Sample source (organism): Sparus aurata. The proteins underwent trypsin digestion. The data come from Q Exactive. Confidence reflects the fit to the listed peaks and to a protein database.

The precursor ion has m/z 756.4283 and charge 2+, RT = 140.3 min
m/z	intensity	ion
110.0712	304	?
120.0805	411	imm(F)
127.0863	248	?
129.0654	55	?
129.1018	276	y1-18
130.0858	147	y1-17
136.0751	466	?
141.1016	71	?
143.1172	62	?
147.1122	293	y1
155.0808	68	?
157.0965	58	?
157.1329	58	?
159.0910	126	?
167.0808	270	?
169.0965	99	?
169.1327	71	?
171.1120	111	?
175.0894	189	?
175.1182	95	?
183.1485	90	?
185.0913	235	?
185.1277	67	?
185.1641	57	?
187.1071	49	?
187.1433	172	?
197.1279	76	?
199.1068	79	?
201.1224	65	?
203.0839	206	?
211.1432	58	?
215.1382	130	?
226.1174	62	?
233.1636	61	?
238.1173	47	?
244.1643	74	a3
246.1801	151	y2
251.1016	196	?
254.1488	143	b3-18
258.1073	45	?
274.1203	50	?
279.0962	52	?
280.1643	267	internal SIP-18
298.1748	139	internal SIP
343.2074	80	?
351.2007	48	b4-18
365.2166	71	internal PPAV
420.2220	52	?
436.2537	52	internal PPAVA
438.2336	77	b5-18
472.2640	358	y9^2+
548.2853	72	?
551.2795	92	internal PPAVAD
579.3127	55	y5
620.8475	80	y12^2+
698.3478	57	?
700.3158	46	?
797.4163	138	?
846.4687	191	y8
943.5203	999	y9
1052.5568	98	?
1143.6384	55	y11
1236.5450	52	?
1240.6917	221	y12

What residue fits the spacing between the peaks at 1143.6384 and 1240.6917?
A residue mass of 97.0528, that of proline (P), matches the observed gap of 97.0533.

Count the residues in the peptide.
Peptide length = 15 residues.

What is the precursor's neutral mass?
Using (m/z − 1.00728) × 2, the mass is 1510.842 Da.

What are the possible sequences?
ASIPSLPPAVADFVK (secure, 98%)

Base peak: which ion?
Peak m/z 943.5203 -> y9: the last 9 residues (PPAVADFVK), charge 1+.